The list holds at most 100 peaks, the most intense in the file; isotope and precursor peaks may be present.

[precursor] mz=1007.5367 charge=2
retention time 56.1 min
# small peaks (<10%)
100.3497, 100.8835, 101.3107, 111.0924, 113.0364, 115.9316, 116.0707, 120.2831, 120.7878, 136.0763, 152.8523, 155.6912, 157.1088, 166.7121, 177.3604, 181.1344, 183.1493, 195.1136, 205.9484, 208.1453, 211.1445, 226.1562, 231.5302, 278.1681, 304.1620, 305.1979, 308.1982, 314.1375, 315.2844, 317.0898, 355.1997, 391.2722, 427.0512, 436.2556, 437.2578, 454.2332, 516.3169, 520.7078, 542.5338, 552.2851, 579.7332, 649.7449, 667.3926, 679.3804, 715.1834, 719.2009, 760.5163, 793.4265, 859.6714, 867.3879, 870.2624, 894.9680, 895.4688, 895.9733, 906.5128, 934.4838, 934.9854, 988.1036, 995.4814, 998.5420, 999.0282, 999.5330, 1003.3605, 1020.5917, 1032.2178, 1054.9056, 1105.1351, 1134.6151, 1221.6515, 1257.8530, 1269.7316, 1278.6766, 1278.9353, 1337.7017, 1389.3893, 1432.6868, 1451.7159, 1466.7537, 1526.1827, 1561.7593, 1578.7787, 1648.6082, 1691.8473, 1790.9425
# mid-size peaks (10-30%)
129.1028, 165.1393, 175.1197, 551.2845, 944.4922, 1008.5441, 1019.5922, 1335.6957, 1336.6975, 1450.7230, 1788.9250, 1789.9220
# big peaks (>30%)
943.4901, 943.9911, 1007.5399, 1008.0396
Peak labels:
immonium Y: 136.08
y1-H2O: 157.11
y1: 175.12
internal PL-CO: 183.15
internal PP: 195.11
b2-H2O: 208.15
internal PL: 211.14
b2: 226.16
y2: 304.16
b3-H2O: 305.20
internal PPL: 308.20
internal PPLQ: 436.26
internal PPLQ isotope: 437.26
internal PLQD: 454.23
y4: 516.32
internal PPLQD: 551.28
internal PPLQD isotope: 552.29
b6: 679.38
b8: 793.43
y16^2+: 894.97
y16^2+ isotope: 895.47
y16^2+ 2nd isotope: 895.97
y7: 906.51
y17-H2O^2+: 934.48
y17-H2O^2+ isotope: 934.99
y17^2+: 943.49
y17^2+ isotope: 943.99
y17^2+ 2nd isotope: 944.49
b10: 995.48
prec-H2O^2+: 998.54
prec-NH3^2+: 999.03
prec-NH3^2+ isotope: 999.53
prec^2+: 1007.54
prec^2+ isotope: 1008.04
prec^2+ 2nd isotope: 1008.54
y8: 1019.59
y8 isotope: 1020.59
y9: 1134.62
b12: 1221.65
y11: 1278.68
b13: 1335.70
b13 isotope: 1336.70
b13 2nd isotope: 1337.70
y13: 1450.72
y13 isotope: 1451.72
y14-NH3: 1561.76
y14: 1578.78
y15: 1691.85
y16: 1788.93
y16 isotope: 1789.92
Leading candidate: KPPLQDGGSDIINYIVER, probability 99%
PTMs: none; Elemental formula: C89H144N24O29; Monoisotopic mass: 2013.0531 Da; Error: +2.8 ppm; Explained intensity: 81%; Bonds covered: 16 of 17; Protein: Titin (TTN, Q8WZ42); Taxon: Homo sapiens; Order not shown by the fragments: I15-V16

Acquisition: Sample origin: Homo sapiens. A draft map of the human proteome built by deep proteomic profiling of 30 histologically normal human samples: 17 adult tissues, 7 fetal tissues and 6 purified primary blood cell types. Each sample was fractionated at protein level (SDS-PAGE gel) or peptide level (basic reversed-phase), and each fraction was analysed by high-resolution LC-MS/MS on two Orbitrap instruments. Conditions of this sample: clinical group: histologically normal; time: adult; material: heart; extract: basic reversed-phase peptide fractionation; method: basic reversed-phase fractionation, LTQ Orbitrap Velos; fraction: 25. Fragmentation method: HCD.